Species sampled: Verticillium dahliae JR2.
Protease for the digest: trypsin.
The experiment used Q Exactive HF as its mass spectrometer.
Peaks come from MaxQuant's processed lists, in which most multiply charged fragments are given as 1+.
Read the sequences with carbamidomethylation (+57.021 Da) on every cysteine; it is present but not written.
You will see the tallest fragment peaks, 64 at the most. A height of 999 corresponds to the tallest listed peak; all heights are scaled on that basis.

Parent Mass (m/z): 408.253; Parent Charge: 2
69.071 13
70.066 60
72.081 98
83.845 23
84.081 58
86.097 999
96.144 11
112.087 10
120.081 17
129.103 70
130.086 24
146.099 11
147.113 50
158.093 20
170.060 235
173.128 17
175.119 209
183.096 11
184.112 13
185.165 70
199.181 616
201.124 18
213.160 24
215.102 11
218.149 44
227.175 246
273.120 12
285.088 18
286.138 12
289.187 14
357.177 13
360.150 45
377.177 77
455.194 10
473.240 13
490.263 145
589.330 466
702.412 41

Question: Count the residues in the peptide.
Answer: It has 7 residues.

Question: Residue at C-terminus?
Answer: Arginine, R.

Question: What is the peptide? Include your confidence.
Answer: IIVLSDR
Estimated probability: 0.99

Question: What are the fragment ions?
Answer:
y1 +R: 175.119
y3 +SD: 377.177
y4 +L: 490.263
y5 +V: 589.330
y6 +I: 702.412
b2 +II: 227.175
y1-NH3: 158.093
y2-NH3: 273.120
y3-NH3: 360.150
y4-NH3: 473.240
a2: 199.181
int. LS-CO: 173.128
int. IV-CO: 185.165
int. LS: 201.124
int. IV: 213.160
imm V: 72.081
imm L/I: 86.097
imm R-NH3: 112.087

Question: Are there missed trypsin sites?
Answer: It has none.